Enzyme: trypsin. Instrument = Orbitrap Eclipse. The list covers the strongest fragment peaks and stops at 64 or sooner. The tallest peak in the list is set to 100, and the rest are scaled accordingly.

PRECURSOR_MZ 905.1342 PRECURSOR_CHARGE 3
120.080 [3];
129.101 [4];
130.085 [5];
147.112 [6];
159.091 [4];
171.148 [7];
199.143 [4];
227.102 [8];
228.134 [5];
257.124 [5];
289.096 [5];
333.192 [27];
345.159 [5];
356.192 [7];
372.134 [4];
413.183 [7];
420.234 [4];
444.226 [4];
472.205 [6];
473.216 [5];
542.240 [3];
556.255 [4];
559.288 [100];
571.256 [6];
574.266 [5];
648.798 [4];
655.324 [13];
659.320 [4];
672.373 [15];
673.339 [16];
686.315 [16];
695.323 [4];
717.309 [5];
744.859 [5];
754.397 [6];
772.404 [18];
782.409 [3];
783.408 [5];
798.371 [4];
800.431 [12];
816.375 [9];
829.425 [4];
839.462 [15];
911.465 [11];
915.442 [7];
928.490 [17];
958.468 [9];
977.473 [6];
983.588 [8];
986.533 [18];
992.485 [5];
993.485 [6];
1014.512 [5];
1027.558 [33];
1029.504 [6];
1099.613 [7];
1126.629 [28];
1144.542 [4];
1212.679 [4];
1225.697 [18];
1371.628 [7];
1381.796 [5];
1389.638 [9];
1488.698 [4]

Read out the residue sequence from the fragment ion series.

Given a precursor m/z of 905.1342 and a charge of 3+, the neutral mass equals 2712.381 Da.

The y ladder begins at 19.018 (water plus a proton) and is read from the C-terminus:
y1 147.112: +128.094 = K
y2 333.192: +186.080 = W
y4 559.288: +226.096 = a mass that would fit E + P
y5 672.373: +113.085 = L/I
y6 800.431: +128.058 = Q
y7 928.490: +128.059 = Q
y8 1027.558: +99.068 = V
y9 1126.629: +99.071 = V
y10 1225.697: +99.068 = V
y(n) 1381.796: +156.099 = a mass that would fit R, or G + V
How far from the last y ion to MH+? 1331.59 = a gap, not read here

Starting from a proton (1.007), the b series reads from the N-terminus:
b(n) 345.159: +344.152 = a gap, not read here
b(n) 473.216: +128.057 = Q
b(n) 574.266: +101.050 = T
b(n) 673.339: +99.073 = V
b(n) 772.404: +99.065 = V
b(n) 829.425: +57.021 = G
b(n) 958.468: +129.043 = E
b(n) 1029.504: +71.036 = A
b(n) 1144.542: +115.038 = D
b(n) 1389.638: +245.096 = a mass that would fit M + N
b(n) 1488.698: +99.060 = V

The complement of y 1381.796 lies 188.06 from b 1144.542: a mass that would fit G + M
The complement of y 1381.796 lies 57.04 from b 1389.638: G

Partial sequence: [344.152]QTVVGEAD[188.06]GVVVVQQL[226.096]WK. L = Leu or Ile.

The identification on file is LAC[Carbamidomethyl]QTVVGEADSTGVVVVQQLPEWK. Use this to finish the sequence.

LAC[Carbamidomethyl] weighs 344.152, for the gap of 344.152.
ST weighs 188.080, for the gap of 188.06.
PE weighs 226.095, for the gap of 226.096.
Peptide mass: 2712.379 Da (calculated).

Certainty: very high
Fragment assignments: y4 = 559.288; y8 = 1027.558; y9 = 1126.629; y2 = 333.192; y10 = 1225.697; b7 = 772.404; y7 = 928.490; b6 = 673.339; y5 = 672.373; b6-H2O = 655.324; y6 = 800.431; y7-NH3 = 911.465; b9 = 958.468; b14 = 1389.638; internal-PE = 227.102; internal-PEW = 413.183; internal-VV-CO = 171.148; internal-VQQ = 356.192; b14-H2O = 1371.628; y1 = 147.112; b10 = 1029.504; b7-H2O = 754.397; y12 = 1381.796; y6-NH3 = 783.408; internal-C[Carbamidomethyl]Q = 289.096; b4 = 473.216; internal-QQ = 257.124; b3 = 345.159; y1-NH3 = 130.085; internal-VQ = 228.134; b5 = 574.266; y1-H2O = 129.101; b15 = 1488.698; b5-H2O = 556.255; b11 = 1144.542; b8 = 829.425; internal-VV = 199.143; imm(W) = 159.091; y3-H2O = 444.226